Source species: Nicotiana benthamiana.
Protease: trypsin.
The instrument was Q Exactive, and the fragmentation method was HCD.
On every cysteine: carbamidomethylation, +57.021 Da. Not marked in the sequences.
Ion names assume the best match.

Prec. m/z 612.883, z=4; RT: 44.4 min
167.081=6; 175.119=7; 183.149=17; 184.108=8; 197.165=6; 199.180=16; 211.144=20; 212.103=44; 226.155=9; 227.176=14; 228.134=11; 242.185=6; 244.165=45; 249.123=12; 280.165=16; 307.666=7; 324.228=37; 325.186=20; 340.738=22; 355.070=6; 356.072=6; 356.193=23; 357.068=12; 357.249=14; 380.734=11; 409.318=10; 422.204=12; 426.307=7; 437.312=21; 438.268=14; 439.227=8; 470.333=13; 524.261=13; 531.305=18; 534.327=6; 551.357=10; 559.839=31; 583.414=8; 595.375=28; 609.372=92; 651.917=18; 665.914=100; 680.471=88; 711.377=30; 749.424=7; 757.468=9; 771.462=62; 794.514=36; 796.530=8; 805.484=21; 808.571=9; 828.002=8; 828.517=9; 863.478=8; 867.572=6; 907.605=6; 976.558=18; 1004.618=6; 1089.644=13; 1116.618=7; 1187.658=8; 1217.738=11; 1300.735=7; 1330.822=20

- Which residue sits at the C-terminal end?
  Lysine (K).

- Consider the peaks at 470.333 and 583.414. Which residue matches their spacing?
  The separation is 113.081, consistent with leucine or isoleucine (L/I) at residue mass 113.084.

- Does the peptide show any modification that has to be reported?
  No, none to report.

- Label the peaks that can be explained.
  - 665.914: b14^2
- 609.372: b13^2
- 680.471: y6
- 771.462: b16^2
- 244.165: y2
- 212.103: int PN
- 324.228: int PIL
- 794.514: y7
- 559.839: b12^2
- 340.738: y6^2
- 437.312: int PILL
- 211.144: int LP
- 325.186: int LPN
- 1330.822: b14
- 183.149: int LP-CO
- 199.180: int LL-CO
- 357.249: y3
- 438.268: int LPNI
- 227.176: int LL
- 470.333: y4
- 1217.738: b13
- 228.134: int NI
- 226.155: y2-H2O
- 439.227: int PNIN
- 184.108: int PN-CO
- 796.530: b8
- 583.414: y5
- 828.002: b17^2
- 426.307: b4
- 1004.618: b10
- 242.185: b2
- 867.572: b9
- 907.605: y8

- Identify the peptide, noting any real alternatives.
  KLLAGVTIAHGGVLPNINPILLPK
Confidence: 99%

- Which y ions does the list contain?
  y2, y3, y4, y5, y6, y7 and y8.

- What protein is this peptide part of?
  Histone H2A (LOC104247388, A0A1U7YID1, Nicotiana sylvestris), residues 104 to 127 (shared; other genes: 3).